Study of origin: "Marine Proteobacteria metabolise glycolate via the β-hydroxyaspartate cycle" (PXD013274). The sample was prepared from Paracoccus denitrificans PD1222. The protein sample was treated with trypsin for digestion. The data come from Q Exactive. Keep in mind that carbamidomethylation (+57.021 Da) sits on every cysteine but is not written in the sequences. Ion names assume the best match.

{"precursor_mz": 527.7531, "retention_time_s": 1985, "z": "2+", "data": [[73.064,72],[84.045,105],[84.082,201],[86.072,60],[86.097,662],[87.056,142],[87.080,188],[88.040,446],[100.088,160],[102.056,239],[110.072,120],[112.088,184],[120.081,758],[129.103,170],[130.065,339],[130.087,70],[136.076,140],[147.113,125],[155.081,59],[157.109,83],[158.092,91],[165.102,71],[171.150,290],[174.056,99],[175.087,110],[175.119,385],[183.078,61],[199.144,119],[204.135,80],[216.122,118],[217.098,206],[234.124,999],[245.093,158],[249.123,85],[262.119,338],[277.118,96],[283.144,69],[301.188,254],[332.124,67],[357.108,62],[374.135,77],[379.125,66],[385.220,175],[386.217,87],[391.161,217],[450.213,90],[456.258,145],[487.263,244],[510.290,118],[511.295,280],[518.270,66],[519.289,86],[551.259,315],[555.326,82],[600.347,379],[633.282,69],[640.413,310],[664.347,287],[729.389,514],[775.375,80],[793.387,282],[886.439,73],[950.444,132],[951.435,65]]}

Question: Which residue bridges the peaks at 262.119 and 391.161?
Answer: gap=129.042; residue=glutamate (E); residue mass=129.043

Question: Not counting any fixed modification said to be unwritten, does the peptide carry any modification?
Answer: Yes, the peptide carries oxidation on M7.

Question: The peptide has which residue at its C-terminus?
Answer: The residue is arginine (R).

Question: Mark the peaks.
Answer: y1 (175.12); y3 (450.21); y4 (551.26); y5 (664.35); y6 (793.39); b2 (262.12); b3 (391.16); y1-18 (157.11); y1-17 (158.09); y3-64 (386.22); y4-64 (487.26); y5-64 (600.35); y6-64 (729.39); y6-18 (775.38); b2-17 (245.09); b3-17 (374.14); a1 (87.06); a2 (234.12); Imm-E-18 (84.05); Imm-L/I (86.10); Imm-E (102.06); Imm-R-17 (112.09); Imm-F (120.08)

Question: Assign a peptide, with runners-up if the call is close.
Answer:
  NFELTQM[Oxidation]R	confident, 99%

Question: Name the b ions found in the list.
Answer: b2 and b3.

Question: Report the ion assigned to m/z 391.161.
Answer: m/z 391.161 = b3; the first 3 residues (NFE), charge 1+.

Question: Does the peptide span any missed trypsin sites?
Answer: The peptide contains none.